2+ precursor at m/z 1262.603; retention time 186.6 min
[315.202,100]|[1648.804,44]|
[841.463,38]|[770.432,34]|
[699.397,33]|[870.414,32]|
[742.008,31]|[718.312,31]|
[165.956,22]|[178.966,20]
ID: AGAEGFNAASGEYVDMLAAGIVDPAK
Confidence: low, 60%
Annotated peaks: y3 = 315.202, y7 = 699.397, b8 = 718.312, y8 = 770.432, y9 = 841.463, y16 = 1648.804

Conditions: The peptides result from digestion with trypsin. The instrument was Q Exactive.